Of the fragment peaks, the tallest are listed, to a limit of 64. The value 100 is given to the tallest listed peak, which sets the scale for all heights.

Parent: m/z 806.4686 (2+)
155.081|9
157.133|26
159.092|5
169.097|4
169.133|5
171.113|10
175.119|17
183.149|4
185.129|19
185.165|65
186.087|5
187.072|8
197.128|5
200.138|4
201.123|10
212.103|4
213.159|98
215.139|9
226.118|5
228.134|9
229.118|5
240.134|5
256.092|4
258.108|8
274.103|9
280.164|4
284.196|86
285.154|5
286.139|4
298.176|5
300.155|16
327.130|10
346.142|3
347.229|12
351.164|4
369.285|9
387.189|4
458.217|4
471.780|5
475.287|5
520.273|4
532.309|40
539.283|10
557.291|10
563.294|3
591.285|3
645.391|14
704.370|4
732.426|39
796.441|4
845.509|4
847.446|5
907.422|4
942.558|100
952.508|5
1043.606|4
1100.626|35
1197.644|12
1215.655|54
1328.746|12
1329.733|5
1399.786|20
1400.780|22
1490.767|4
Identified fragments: 942.558 (y9), 213.159 (b2), 284.196 (b3), 185.165 (a2), 1215.655 (y12), 532.309 (y5), 732.426 (y7), 1100.626 (y11), 157.133 (int. AI-CO), 1400.780 (y14+i), 1399.786 (y14), 185.129 (int. AI), 300.155 (int. AID), 645.391 (y6), 1197.644 (y12-H2O), 347.229 (y3), 1328.746 (y13), 171.113 (int. VA), 201.123 (int. IS), 274.103 (int. DGT), 186.087 (int. GQ), 229.118 (int. ID), 475.287 (y4), 298.176 (int. PIS), 471.780 (y9²⁺), 286.139 (int. IDG), 1043.606 (y10), 387.189 (int. IDGT), 256.092 (int. DGT-H2O), 845.509 (y8), 280.164 (int. PIS-H2O)
Match: IVAIDGTPISIGQSIK (very strong, 99%)
Modifications: none
Explained intensity: 79%
Bonds covered: 12 of 15
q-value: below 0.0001
Organism: Ruegeria pomeroyi
Measured neutral mass: 1610.923 Da
Order not fixed by the main ion series: I1-V2, S14-K16

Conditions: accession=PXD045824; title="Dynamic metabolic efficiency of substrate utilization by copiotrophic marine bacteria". The study's record names Alteromonas macleodii and Ruegeria pomeroyi DSS-3. Sample details: strain: DSS-3; material: cells; medium: acetate. The proteins underwent trypsin digestion. The peptides were measured on Orbitrap Fusion.